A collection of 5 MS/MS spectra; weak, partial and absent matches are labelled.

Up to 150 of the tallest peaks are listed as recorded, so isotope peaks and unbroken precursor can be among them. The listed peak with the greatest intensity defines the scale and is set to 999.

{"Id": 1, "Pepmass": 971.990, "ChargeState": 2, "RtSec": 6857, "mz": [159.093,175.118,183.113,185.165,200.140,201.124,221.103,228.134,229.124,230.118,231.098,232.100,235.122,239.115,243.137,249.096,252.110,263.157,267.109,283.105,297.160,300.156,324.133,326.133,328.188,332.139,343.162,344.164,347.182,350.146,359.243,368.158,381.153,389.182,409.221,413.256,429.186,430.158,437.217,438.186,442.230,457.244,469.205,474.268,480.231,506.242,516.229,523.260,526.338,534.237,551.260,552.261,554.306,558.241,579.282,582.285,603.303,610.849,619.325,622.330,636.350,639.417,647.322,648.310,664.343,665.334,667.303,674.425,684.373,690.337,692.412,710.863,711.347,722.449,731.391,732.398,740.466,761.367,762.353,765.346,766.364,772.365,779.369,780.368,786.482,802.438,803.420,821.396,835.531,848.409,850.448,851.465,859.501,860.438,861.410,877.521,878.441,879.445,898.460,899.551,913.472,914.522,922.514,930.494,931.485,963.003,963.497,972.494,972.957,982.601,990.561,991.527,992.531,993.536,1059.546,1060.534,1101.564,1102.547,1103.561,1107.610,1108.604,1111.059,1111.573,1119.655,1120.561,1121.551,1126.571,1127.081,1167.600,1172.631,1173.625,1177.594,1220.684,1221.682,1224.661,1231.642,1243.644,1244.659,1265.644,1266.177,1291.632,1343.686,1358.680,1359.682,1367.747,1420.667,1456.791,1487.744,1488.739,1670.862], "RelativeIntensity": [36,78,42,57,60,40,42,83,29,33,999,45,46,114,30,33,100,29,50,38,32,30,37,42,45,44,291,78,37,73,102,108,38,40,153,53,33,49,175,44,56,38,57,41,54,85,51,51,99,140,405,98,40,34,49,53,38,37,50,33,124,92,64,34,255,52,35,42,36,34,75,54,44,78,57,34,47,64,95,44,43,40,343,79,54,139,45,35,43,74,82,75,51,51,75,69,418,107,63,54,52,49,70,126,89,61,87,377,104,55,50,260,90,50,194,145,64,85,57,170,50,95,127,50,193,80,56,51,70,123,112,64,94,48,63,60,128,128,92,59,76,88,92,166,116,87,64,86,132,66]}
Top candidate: LNDLEDALQ(deam)QAKEDLAR - strong; else LNDLEDALQQ(deam)AKEDLAR - very weak
These differ only in where the modification sits.
Modifications: deamidation on Q9
Calculated mass: 1941.9643 Da
Order not shown by the fragments: L1-N2, L15-A16
Fragment assignments for the first candidate: 175.118 [y1], 359.243 [y3], 474.268 [y4], 603.303 [y5], 731.391 [y6], 802.438 [y7], 930.494 [y8], 1059.546 [y9], 1172.631 [y10], 1243.644 [y11], 622.330 [y11^2+], 1358.680 [y12], 1487.744 [y13], 228.134 [b2], 343.162 [b3], 457.244 [y4-NH3], 913.472 [y8-NH3], 326.133 [b3-NH3], 200.140 [a2], 963.003 [precursor-H2O^2+], 344.164 [b3 isotope], 732.398 [y6 isotope], 963.497 [precursor-H2O^2+ isotope], 1173.625 [y10 isotope], 1488.739 [y13 isotope]

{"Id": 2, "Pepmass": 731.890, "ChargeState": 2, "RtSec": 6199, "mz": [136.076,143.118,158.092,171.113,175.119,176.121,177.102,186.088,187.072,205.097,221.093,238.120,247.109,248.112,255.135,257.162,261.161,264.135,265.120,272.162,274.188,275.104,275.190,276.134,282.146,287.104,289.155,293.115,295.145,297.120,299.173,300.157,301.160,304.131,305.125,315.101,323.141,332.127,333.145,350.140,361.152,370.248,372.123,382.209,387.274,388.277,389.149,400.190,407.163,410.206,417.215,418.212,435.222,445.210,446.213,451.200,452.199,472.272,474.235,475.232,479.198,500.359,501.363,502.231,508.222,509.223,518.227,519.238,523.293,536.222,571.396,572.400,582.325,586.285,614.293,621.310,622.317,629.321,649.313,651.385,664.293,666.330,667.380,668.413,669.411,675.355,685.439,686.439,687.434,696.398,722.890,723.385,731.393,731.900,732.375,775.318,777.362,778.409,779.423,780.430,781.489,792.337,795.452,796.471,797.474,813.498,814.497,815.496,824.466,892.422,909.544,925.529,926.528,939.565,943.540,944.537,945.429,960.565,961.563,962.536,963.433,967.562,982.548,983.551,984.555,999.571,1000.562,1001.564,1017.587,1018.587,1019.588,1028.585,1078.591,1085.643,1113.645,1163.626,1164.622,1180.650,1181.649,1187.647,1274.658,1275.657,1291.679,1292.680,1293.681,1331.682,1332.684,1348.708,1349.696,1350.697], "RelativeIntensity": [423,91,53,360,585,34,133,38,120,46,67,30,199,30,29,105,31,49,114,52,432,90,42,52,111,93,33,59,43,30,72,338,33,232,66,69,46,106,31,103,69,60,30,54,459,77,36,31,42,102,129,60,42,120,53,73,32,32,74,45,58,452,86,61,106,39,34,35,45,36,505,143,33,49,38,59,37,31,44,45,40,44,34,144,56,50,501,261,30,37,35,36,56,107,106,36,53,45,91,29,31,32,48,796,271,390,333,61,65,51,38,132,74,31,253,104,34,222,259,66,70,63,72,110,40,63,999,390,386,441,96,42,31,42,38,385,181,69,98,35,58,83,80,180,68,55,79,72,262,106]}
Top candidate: not identified

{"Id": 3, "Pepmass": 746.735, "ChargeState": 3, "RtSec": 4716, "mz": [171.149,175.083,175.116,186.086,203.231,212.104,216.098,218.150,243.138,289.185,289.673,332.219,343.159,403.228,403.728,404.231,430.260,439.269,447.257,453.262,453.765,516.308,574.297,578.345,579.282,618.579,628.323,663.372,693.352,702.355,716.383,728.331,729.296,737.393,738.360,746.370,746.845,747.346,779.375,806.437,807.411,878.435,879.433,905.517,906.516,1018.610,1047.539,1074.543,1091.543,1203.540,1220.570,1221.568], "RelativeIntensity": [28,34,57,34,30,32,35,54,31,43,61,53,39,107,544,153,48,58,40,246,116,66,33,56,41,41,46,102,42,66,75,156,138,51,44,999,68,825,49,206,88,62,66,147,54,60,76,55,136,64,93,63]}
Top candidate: LGE(me)HNIKVLEGNEQFINAAK - very weak; else LGEHNIK(me)VLEGNEQFINAAK - very weak
These differ only in where the modification sits.
Fragment assignments for the first candidate: 218.150 [y2], 289.185 [y3], 403.228 [y4], 516.308 [y5], 663.372 [y6], 1091.543 [y10], 1220.570 [y11], 806.437 [b7], 403.728 [b7^2+], 905.517 [b8], 453.262 [b8^2+], 1018.610 [b9], 1203.540 [y11-NH3], 186.086 [NA internal], 404.231 [b7^2+ isotope], 453.765 [b8^2+ isotope], 906.516 [b8 isotope], 1221.568 [y11 isotope]

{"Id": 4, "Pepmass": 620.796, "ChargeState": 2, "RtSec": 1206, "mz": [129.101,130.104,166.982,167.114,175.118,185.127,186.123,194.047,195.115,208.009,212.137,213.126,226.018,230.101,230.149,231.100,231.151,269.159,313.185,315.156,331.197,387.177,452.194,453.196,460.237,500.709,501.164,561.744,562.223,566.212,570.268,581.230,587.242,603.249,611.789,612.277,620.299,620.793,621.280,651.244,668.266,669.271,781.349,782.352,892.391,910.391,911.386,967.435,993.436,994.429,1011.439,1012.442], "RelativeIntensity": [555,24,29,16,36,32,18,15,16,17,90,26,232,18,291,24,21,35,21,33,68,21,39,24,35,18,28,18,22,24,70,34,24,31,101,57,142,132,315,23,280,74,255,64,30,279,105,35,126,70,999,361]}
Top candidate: TKTEISEM(diox)NR - strong
Modifications: dioxidation on M8
Calculated mass: 1239.5765 Da
Order not shown by the fragments: M8-N9
Fragment assignments: 175.118 [y1], 452.194 [y3], 581.230 [y4], 668.266 [y5], 781.349 [y6], 910.391 [y7], 1011.439 [y8], 570.268 [y9^2+], 230.149 [b2], 331.197 [b3], 460.237 [b4], 651.244 [y5-NH3], 892.391 [y7-H2O], 993.436 [y8-H2O], 212.137 [b2-H2O], 213.126 [b2-NH3], 313.185 [b3-H2O], 611.789 [precursor-H2O^2+], 612.277 [precursor-NH3^2+], 620.793 [precursor^2+], 231.151 [b2 isotope], 453.196 [y3 isotope], 669.271 [y5 isotope], 782.352 [y6 isotope], 911.386 [y7 isotope], 1012.442 [y8 isotope]

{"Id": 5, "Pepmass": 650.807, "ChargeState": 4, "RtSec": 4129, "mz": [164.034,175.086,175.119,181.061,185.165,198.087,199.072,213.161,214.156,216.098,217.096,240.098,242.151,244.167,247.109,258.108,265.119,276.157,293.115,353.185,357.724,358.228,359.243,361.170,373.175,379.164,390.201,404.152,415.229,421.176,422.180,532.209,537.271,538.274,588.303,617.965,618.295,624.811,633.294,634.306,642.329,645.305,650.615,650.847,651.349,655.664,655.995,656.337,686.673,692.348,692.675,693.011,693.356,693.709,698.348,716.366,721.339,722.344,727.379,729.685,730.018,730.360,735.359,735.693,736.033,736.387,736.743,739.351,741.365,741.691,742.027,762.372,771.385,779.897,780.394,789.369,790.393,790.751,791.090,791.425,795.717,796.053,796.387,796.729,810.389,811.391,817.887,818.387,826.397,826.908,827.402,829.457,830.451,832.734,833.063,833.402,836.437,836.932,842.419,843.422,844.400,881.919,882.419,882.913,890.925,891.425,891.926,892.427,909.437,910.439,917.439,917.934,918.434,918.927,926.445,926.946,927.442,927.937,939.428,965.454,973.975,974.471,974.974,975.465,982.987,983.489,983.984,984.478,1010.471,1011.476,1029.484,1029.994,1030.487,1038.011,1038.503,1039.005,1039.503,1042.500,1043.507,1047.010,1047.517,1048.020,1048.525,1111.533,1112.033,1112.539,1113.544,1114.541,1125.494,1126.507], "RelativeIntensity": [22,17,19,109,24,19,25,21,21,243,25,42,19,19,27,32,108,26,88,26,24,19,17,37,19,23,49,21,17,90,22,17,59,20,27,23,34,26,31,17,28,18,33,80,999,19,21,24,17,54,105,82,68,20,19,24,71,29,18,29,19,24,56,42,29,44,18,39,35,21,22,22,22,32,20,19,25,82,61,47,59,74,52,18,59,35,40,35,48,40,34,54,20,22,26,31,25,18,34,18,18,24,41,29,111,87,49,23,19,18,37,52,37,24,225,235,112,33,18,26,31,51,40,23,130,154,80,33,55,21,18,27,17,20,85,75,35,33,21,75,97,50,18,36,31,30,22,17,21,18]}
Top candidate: SQYEQLAEQNRKDAEAW(ox)FNEK - strong
Modifications: oxidation on W17
Calculated mass: 2599.1939 Da
Order not shown by the fragments: S1-Q2, N10-K12, E20-K21
Fragment assignments: 276.157 [y2], 390.201 [y3], 537.271 [y4], 739.351 [y5], 810.389 [y6], 939.428 [y7], 1010.471 [y8], 1125.494 [y9], 762.372 [y12^2+], 826.397 [y13^2+], 890.925 [y14^2+], 926.445 [y15^2+], 617.965 [y15^3+], 982.987 [y16^2+], 655.664 [y16^3+], 1047.010 [y17^2+], 698.348 [y17^3+], 1111.533 [y18^2+], 741.365 [y18^3+], 795.717 [y19^3+], 216.098 [b2], 379.164 [b3], 373.175 [y3-NH3], 721.339 [y5-H2O], 361.170 [y5-H2O^2+], 618.295 [y10-H2O^2+], 817.887 [y13-NH3^2+], 881.919 [y14-H2O^2+], 882.419 [y14-NH3^2+], 917.439 [y15-H2O^2+], 917.934 [y15-NH3^2+], 973.975 [y16-H2O^2+], 974.471 [y16-NH3^2+], 1038.011 [y17-H2O^2+], 1038.503 [y17-NH3^2+], 198.087 [b2-H2O], 199.072 [b2-NH3], 214.156 [QL-CO internal], 242.151 [QL internal], 265.119 [YE-CO internal], 293.115 [YE internal], 421.176 [QYE internal], 422.180 [QYE internal isotope], 538.274 [y4 isotope], 655.995 [y16^3+ isotope], 722.344 [y5-H2O isotope], 796.053 [y19^3+ isotope], 796.387 [y19^3+ 2nd isotope], 796.729 [y19^3+ 3rd isotope], 811.391 [y6 isotope], 818.387 [y13-NH3^2+ isotope], 882.913 [y14-NH3^2+ isotope], 891.425 [y14^2+ isotope], 891.926 [y14^2+ 2nd isotope], 892.427 [y14^2+ 3rd isotope], 918.434 [y15-NH3^2+ isotope], 926.946 [y15^2+ isotope], 927.442 [y15^2+ 2nd isotope], 927.937 [y15^2+ 3rd isotope], 974.974 [y16-NH3^2+ isotope], 983.489 [y16^2+ isotope], 983.984 [y16^2+ 2nd isotope], 984.478 [y16^2+ 3rd isotope], 1011.476 [y8 isotope], 1039.005 [y17-NH3^2+ isotope], 1039.503 [y17-NH3^2+ 2nd isotope], 1047.517 [y17^2+ isotope], 1048.020 [y17^2+ 2nd isotope], 1048.525 [y17^2+ 3rd isotope], 1112.033 [y18^2+ isotope], 1112.539 [y18^2+ 2nd isotope]

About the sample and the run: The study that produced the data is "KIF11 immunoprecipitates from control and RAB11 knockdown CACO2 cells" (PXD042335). The analysed material came from Homo sapiens. enzyme=trypsin. MS instrument: Q Exactive HF | fragmentation: HCD.